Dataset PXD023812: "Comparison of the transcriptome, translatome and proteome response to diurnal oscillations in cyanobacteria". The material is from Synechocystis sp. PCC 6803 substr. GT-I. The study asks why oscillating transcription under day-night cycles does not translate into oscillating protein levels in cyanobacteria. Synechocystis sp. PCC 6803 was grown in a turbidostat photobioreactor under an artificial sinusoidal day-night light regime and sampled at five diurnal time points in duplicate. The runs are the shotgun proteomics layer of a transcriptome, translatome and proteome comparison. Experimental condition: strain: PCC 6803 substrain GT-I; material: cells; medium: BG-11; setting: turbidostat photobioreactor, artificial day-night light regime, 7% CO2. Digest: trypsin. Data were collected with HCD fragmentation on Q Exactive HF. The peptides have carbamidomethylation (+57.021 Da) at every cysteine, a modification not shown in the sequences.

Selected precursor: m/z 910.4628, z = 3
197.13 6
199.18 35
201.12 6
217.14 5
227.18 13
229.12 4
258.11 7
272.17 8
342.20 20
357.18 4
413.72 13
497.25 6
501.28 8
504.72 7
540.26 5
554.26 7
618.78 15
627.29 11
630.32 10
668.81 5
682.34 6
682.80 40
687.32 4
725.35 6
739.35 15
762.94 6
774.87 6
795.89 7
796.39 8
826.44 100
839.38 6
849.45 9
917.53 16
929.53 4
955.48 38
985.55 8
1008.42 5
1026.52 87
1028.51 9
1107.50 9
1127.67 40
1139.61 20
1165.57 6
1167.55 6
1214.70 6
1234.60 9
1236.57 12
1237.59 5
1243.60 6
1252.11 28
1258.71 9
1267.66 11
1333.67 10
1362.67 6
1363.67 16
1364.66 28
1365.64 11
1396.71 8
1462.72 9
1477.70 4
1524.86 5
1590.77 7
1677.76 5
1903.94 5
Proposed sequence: LIPQRN[+0.9840]CFGFVEQIAEPVEQTPR
Confidence: 80%
Alternative assignments: LIPQ[+0.9840]RNCFGFVEQIAEPVEQTPR [15%]
These differ only in where the modification sits.
Protein: Sll0518 protein (sll0518, Q55466) | Location: 231-253 | Species: Synechocystis sp.
Annotated peaks for the leading candidate: 197.13: internal PV, 199.18: a2, 201.12: internal VE-CO, 227.18: b2, 229.12: internal VE, 258.11: internal EQ, 272.17: y2, 357.18: internal VEQ, 413.72: y7²⁺, 497.25: internal PQRN[+0.9840], 501.28: y4, 630.32: y5, 795.89: b13²⁺, 796.39: b13²⁺+i, 826.44: y7, 955.48: y8, 1026.52: y9, 1139.61: y10, 1234.60: b10, 1243.60: y21-NH3²⁺, 1252.11: y21²⁺, 1267.66: y11, 1333.67: b11, 1396.71: y12, 1462.72: b12, 1590.77: b13, 1903.94: b16